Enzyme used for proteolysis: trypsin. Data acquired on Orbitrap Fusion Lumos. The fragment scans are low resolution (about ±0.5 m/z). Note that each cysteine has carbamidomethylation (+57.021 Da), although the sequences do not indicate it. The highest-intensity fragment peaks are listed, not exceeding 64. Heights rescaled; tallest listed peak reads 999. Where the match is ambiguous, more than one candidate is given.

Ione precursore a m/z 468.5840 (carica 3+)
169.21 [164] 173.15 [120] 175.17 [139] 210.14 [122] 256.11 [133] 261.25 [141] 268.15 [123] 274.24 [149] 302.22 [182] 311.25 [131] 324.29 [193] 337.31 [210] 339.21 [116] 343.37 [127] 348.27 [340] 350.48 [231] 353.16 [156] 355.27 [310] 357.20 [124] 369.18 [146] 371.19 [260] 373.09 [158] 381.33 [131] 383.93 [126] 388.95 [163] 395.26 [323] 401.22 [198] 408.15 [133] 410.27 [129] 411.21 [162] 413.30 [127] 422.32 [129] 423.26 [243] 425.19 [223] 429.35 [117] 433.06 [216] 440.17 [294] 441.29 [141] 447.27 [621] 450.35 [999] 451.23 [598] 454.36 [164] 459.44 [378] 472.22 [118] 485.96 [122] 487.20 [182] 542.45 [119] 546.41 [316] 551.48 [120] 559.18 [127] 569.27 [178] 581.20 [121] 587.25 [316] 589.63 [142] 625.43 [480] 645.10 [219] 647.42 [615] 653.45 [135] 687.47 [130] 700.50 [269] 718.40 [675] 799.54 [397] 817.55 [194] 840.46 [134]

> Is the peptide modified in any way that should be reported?
The answer is no.

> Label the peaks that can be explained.
mz,ion
261.25,y3 +GGK
348.27,y4 +S
447.27,y5 +V
546.41,y6 +V
647.42,y7 +T
324.29,y7 2+
718.40,y8 +A
817.55,y9 +V
401.22,b4
587.25,b6 +SV
569.27,b6-H2O
840.46,b9-H2O

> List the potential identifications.
VDGESVVATVVSGGK (confident)

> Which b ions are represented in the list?
b4 and b6.

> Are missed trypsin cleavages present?
None.